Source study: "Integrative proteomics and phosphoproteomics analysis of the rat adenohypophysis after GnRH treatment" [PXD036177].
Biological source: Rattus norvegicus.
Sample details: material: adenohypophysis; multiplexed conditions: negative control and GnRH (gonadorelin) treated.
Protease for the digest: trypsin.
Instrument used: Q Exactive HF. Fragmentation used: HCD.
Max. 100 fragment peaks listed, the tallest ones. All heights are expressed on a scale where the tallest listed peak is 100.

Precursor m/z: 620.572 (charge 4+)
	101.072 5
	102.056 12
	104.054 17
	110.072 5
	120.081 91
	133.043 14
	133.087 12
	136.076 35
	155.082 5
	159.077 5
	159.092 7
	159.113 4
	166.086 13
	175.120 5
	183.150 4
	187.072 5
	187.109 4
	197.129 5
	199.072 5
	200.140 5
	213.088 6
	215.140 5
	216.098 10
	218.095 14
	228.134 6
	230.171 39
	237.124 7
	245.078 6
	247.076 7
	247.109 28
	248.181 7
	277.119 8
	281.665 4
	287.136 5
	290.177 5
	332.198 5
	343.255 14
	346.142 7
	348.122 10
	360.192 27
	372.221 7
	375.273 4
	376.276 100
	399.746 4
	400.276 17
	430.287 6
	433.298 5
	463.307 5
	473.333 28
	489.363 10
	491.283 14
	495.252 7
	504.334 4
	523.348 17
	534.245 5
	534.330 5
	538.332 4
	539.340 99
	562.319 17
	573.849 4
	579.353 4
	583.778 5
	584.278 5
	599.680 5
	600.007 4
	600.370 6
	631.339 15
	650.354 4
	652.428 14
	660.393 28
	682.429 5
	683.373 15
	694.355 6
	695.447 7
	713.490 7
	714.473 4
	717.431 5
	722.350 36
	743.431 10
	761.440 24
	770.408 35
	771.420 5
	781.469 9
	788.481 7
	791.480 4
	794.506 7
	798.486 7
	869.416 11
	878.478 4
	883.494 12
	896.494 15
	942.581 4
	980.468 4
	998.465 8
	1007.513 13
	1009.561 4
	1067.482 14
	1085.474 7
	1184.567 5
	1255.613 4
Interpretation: (+229.16)-FNAC(+57.02)FESVATNIDEIYK(+229.16)
Confidence: 0.99
Mods: a TMT 6/10/11-plex tag on the N-terminus, carbamidomethylation on C4 and a TMT 6/10/11-plex tag on K17
Theoretical neutral mass: 2478.2507 Da
Intensity explained: 50%
Measured neutral mass: 2478.259 Da
Annotated peaks: 102.06 imm(E) | 120.08 imm(F) | 133.04 imm(C(cam)) | 136.08 imm(Y) | 159.11 internal SV-CO | 187.11 internal SV | 200.14 internal NI-CO | 216.10 internal TN | 228.13 internal NI | 230.17 whole tag | 245.08 internal DE | 277.12 internal FE | 287.14 internal ATN | 376.28 y1 | 491.28 b2 | 534.33 a3 | 539.34 y2 | 562.32 b3 | 652.43 y3 | 694.36 a4 | 722.35 b4 | 781.47 y4 | 869.42 b5 | 878.48 y5-H2O | 896.49 y5 | 980.47 b6-H2O | 998.47 b6 | 1009.56 y6 | 1067.48 b7-H2O | 1085.47 b7 | 1184.57 b8 | 1255.61 b9